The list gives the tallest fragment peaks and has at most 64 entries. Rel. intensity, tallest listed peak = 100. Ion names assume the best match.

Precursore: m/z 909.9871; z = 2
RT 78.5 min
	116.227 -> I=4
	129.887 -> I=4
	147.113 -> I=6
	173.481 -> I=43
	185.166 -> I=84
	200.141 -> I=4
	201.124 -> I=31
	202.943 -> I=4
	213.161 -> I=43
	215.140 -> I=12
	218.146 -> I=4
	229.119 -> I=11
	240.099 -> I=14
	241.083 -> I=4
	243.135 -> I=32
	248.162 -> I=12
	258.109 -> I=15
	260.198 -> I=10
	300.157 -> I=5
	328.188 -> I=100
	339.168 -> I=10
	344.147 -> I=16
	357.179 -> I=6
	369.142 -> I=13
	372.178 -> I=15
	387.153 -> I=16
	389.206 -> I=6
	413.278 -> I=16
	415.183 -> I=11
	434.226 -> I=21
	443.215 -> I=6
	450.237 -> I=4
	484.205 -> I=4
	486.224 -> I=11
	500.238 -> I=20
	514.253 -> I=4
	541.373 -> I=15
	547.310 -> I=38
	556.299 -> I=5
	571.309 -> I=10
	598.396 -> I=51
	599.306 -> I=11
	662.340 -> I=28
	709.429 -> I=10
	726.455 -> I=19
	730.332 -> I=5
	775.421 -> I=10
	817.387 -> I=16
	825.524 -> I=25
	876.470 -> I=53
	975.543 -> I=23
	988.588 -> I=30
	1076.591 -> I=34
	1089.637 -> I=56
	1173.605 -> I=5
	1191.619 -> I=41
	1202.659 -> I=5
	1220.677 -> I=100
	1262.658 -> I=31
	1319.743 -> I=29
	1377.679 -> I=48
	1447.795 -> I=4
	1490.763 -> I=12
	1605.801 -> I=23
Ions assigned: y1 = 147.113; y2 = 260.198; y5 = 541.373; y6 = 598.396; y7 = 726.455; y8 = 825.524; y9 = 988.588; y10 = 1089.637; y11 = 1220.677; y12 = 1319.743; y13 = 1447.795; b2 = 243.135; b3 = 372.178; b4 = 500.238; b5 = 599.306; y7-NH3 = 709.429; y11-H2O = 1202.659; a2 = 215.140; a5 = 571.309; EQV-H2O internal = 339.168; EQV internal = 357.179; EEQ-H2O internal = 369.142; EEQ internal = 387.153; EEQV internal = 486.224
Call: IEEQVMTYVQGPAILK
Assignment confidence: 99%
Other possibilities: none close
Modifications: none
Molecular formula: C82H135N19O25S
Monoisotopic mass: 1817.9597 Da
Mass error: -0.0 ppm
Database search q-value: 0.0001
Precursor neutral mass: 1817.960 Da
Stretches of unproven order: I1-E2, P12-I14
Looks chimeric with: IVDIDADTVTLDLGETK [z=2] - b2 = 213.161; y2 = 248.162; b3 = 328.188; y4 = 434.226; y5 = 547.310; b5 = 556.299; y6 = 662.340; y7 = 775.421; y8 = 876.470; y9 = 975.543; y10 = 1076.591; y11 = 1191.619; y12 = 1262.658; y13 = 1377.679; y14 = 1490.763; y15 = 1605.801

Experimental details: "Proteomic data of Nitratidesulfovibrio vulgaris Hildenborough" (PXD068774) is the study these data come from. The sample derives from Nitratidesulfovibrio vulgaris str. Hildenborough. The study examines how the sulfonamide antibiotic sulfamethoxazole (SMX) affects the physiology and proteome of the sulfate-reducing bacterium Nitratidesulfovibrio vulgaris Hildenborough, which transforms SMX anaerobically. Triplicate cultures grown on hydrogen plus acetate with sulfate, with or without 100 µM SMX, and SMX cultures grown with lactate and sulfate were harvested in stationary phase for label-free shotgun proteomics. For digestion, trypsin was used. Instrument: Orbitrap Fusion, HCD.